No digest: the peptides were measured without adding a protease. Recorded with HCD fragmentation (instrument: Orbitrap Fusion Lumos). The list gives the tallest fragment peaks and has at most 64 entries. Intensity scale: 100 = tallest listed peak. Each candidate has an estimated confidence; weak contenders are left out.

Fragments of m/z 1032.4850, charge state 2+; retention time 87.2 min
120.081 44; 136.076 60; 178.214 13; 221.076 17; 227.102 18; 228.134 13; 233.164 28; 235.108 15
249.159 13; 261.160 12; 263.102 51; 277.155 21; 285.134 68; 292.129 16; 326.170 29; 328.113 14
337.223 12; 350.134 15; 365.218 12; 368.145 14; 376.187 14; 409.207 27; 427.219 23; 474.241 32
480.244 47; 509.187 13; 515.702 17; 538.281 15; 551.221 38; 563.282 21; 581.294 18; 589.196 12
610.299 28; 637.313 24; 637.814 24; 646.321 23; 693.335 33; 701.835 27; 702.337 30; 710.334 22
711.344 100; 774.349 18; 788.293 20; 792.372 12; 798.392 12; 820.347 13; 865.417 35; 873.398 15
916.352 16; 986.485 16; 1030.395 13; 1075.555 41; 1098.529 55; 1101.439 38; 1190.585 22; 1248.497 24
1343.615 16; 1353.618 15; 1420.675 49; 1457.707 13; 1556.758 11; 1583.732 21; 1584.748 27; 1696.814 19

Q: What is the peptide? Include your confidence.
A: FHPEVTPGPIDTEYLFDS
Assignment confidence: 0.99

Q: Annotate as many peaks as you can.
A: 120.08 is immonium F, 136.08 is immonium Y, 221.08 is y2, 227.10 is internal PE, 233.16 is internal LF-CO, 235.11 is internal FD-CO, 249.16 is internal YL-CO, 261.16 is internal LF, 263.10 is internal FD, 277.16 is internal YL, 285.13 is b2, 326.17 is internal PEV, 350.13 is y3-H2O, 365.22 is internal PGPI, 368.15 is y3, 376.19 is internal LFD, 427.22 is internal PEVT, 480.24 is internal PGPID, 509.19 is internal DTEY, 538.28 is b10++, 581.29 is internal PEVTPG, 610.30 is b5, 637.31 is b12-H2O++, 637.81 is b12-H2O++ isotope, 646.32 is b12++, 693.34 is b6-H2O, 701.84 is b13-H2O++, 702.34 is b13-H2O++ isotope, 711.34 is b6, 792.37 is b14++, 865.42 is b8, 1075.56 is b10, 1190.59 is b11, 1353.62 is y12, 1420.68 is b13, 1583.73 is b14, 1584.75 is b14 isotope, 1696.81 is b15

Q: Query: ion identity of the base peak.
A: It is b6 at m/z 711.344: the first 6 residues (FHPEVT), charge 1+.

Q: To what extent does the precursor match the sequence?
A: Theory gives m/z 1032.4835; the error is then +1.5 ppm.

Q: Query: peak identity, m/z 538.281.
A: m/z 538.281 is identified as b10++, representing the first 10 residues (FHPEVTPGPI), charge 2+.

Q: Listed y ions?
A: y2, y3 and y12.